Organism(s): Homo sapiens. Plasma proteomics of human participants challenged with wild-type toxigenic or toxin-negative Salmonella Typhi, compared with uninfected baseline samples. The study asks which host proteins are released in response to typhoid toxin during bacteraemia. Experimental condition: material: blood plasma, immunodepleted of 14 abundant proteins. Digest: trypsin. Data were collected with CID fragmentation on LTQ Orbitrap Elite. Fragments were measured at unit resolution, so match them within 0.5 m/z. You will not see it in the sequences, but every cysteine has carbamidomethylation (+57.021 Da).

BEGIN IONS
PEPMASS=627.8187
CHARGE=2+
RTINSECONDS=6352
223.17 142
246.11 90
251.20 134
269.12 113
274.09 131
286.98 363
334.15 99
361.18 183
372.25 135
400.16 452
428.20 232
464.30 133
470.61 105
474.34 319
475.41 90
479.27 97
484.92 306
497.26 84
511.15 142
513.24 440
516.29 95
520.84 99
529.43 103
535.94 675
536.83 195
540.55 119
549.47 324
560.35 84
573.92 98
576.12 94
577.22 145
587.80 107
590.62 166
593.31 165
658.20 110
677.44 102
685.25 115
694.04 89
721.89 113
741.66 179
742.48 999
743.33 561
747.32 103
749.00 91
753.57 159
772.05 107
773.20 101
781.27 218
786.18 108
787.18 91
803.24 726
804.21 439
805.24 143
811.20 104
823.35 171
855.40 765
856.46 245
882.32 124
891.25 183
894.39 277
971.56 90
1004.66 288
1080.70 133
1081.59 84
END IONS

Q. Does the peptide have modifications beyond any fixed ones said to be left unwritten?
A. Yes, namely formylation on the N-terminus.

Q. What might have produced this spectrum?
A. (fo)-EEILMHLWR (90%)

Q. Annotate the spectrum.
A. b2-H2O (269.12), b2 (286.98), y2 (361.18), a3 (372.25), b3 (400.16), y6^2 (428.20), y3 (474.34), y3 M+1 (475.41), y7^2 (484.92), b4 (513.24), y8^2 (549.47), y5 (742.48), y5 M+1 (743.33), b6 (781.27), y6 (855.40), y6 M+1 (856.46), b7 (894.39)

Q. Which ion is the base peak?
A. At m/z 742.48 the ion is y5, which denotes the last 5 residues (MHLWR), charge 1+.

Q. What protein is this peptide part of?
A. Beta-Ala-His dipeptidase (CNDP1, Q96KN2), residues 335 to 343.

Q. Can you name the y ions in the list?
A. y2, y3, y5, y6, y7 and y8.